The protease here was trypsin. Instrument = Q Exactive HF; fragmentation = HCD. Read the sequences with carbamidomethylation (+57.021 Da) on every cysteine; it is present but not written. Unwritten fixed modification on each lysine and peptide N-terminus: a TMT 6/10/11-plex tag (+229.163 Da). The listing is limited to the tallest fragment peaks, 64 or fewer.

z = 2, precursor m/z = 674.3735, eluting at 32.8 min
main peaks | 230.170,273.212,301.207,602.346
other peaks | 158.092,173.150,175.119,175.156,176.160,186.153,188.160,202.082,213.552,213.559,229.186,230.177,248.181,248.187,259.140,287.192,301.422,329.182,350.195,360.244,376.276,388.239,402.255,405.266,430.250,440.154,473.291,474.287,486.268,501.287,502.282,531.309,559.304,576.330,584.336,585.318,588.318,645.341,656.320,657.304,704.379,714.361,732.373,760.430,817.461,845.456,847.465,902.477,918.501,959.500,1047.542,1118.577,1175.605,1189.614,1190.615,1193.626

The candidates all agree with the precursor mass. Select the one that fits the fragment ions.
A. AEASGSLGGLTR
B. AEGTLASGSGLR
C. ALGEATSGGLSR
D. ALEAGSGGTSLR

A, i.e. AEASGSLGGLTR. Count the b and y ions that match: 14 for A, 7 for B, 3 for C and 3 for D.

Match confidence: 99%
Ions assigned:
158.092 y1-NH3
175.119 y1
230.170 cleaved tag
259.140 y2-NH3
273.212 a1
301.207 b1
329.182 GGLT internal
402.255 a2
430.250 b2
473.291 a3
486.268 y5-NH3
501.287 b3
588.318 b4
645.341 b5
704.379 a6
714.361 b6-H2O
732.373 b6
760.430 y8
817.461 a7
845.456 b7
847.465 y9
902.477 b8
918.501 y10
959.500 b9
1047.542 y11